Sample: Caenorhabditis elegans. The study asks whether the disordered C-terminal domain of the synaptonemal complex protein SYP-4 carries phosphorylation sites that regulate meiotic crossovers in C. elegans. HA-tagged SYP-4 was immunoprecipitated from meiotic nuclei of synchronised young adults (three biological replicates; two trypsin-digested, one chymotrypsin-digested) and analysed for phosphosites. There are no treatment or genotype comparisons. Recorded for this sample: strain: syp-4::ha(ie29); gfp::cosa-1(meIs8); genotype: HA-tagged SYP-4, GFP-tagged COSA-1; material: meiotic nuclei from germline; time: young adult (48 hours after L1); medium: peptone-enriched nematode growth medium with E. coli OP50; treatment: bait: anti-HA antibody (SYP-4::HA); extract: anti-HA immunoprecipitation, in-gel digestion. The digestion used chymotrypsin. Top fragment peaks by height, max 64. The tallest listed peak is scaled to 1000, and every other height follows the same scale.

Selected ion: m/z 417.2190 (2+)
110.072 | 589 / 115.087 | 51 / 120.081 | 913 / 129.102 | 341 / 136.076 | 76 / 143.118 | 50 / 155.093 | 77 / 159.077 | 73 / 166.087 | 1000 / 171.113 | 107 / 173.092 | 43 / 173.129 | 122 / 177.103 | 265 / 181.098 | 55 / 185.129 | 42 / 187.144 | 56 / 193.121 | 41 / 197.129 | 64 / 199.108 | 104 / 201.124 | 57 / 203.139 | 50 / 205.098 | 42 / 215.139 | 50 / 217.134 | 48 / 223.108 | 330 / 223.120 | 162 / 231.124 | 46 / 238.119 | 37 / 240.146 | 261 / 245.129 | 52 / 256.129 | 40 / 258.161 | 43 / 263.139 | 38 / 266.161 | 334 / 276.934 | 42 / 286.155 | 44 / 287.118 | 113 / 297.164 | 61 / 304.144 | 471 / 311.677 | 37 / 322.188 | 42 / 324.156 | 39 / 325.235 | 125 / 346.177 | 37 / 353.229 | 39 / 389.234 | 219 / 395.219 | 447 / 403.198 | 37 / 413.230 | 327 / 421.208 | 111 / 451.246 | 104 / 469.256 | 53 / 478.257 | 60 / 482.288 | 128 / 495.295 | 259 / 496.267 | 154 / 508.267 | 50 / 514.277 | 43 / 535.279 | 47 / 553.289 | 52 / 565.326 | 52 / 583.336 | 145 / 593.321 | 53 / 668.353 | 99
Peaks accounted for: 166.09 (y1) | 120.08 (Imm-F) | 110.07 (Imm-H) | 395.22 (b3-H2O) | 266.16 (b2) | 223.11 (y2) | 413.23 (b3) | 421.21 (y4) | 171.11 (internal PT-CO) | 199.11 (internal PT) | 668.35 (b6) | 159.08 (internal TG) | 297.16 (b5-H2O++) | 181.10 (internal PT-H2O) | 593.32 (b5-H2O) | 245.13 (internal FP) | 217.13 (internal FP-CO) | 205.10 (y2-H2O) | 256.13 (internal PTG) | 324.16 (y3) | 403.20 (y4-H2O) | 346.18 (internal FPT) | 238.12 (internal PTG-H2O)
Sequence: HKFPTGF
Match probability: 99%
Runners-up: none found
Modifications: none | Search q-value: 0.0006 | Protein: Small ribosomal subunit protein eS4 (rps-4, Q9N3X2) | Position in protein: 79-85 | Measured neutral mass: 832.423 Da